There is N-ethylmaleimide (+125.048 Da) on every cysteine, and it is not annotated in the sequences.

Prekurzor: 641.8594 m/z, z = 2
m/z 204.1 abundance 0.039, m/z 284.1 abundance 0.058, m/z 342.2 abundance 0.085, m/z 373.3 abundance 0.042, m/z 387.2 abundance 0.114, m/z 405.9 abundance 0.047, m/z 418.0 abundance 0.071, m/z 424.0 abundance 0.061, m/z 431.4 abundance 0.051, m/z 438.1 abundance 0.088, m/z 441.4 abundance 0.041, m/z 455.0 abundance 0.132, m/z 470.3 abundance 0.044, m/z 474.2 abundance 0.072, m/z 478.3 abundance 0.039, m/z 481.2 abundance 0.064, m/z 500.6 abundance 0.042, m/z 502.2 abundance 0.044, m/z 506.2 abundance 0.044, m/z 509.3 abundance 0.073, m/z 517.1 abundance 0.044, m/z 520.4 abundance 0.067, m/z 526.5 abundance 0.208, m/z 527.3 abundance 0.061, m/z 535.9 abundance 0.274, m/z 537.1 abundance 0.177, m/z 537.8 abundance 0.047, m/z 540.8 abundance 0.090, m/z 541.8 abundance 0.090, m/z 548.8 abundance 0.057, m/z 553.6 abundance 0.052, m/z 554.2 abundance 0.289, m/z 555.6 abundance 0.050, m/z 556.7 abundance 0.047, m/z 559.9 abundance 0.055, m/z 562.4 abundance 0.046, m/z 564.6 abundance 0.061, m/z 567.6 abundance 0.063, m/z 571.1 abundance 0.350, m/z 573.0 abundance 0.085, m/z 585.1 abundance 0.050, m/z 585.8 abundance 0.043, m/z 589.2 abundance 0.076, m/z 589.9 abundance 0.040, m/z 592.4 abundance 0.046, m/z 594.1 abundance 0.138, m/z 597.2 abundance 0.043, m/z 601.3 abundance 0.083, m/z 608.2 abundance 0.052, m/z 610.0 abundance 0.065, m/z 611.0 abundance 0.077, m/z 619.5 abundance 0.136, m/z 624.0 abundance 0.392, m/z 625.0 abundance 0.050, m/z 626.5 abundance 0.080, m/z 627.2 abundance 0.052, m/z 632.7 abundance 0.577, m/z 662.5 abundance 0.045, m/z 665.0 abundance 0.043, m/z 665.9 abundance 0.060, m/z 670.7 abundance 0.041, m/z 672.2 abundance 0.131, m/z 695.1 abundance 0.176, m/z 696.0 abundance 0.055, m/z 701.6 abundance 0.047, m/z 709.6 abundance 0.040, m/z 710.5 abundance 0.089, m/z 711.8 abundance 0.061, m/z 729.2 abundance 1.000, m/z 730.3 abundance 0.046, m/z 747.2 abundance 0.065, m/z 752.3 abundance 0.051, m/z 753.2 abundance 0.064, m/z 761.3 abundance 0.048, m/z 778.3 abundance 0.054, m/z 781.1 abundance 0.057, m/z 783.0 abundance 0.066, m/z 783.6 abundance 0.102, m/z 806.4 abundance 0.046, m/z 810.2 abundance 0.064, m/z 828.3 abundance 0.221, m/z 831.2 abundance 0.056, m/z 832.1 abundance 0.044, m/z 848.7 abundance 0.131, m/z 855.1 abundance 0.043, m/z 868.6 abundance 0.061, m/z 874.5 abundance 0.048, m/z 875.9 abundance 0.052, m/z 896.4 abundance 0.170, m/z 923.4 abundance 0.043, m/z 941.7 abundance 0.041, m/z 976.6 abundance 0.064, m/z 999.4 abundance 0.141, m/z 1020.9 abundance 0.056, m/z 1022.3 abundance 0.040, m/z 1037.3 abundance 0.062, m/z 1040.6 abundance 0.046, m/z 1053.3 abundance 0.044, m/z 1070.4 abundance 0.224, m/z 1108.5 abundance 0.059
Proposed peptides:
* VIAGNVGTPEAVR, probability 99%
Precursor error: +0.1 ppm
Intensity explained: 38%
Cleavages seen: 8 of 12
Observed mass: 1281.704 Da
Ion assignments: y_4 474.2, y_5 571.1, y_6 672.2, y_7 729.2, y_8 828.3, y_10 999.4, y_11 1070.4, y_11(2+) 535.9, b_3 284.1, b_5 455.0, b_6 554.2, b_12 1108.5, b_5-17 438.1, p-18(2+) 632.7, y_7 iso1 730.3

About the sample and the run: Proteolytic enzyme: trypsin. Fragmentation was carried out by CID, with Orbitrap Fusion Lumos as the instrument. Fragment m/z values are accurate only to about 0.5.